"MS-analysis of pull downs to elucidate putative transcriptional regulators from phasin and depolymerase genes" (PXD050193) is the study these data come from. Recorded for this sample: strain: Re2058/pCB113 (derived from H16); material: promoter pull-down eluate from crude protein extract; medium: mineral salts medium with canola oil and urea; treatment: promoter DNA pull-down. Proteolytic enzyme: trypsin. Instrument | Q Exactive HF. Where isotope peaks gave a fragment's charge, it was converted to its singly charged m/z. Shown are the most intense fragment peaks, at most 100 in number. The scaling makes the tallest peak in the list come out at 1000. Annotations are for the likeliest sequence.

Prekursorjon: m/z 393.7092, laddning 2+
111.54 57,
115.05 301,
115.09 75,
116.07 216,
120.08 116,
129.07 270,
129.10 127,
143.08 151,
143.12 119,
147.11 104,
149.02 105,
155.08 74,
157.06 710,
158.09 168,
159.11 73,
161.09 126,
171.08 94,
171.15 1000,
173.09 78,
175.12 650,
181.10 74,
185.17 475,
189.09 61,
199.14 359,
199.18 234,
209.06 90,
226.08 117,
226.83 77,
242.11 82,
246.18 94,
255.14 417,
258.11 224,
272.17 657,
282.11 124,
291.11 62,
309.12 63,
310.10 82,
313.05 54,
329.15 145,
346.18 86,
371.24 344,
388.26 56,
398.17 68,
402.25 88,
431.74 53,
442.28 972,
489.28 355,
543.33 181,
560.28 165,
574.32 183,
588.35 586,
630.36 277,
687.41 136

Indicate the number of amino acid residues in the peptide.
Length: 7 residues.

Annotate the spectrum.
129.07  a1
155.08  internal TA-H2O
157.06  b1
158.09  y1-NH3
161.09  internal ST-CO
171.08  internal ST-H2O
173.09  internal TA
175.12  y1
189.09  internal ST
226.08  b2-H2O
255.14  y2-NH3
272.17  y2
371.24  y3
398.17  b4-H2O
442.28  y4
543.33  y5
630.36  y6

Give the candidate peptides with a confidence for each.
[Acetyl]-NSTAVPR (99%)

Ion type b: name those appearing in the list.
b1.

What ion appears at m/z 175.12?
You are looking at y1 at m/z 175.12, which corresponds to the last residue (R), charge 1+.

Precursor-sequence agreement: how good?
m/z (calc) = 393.7089; error = +0.9 ppm.

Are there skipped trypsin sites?
Count: 0.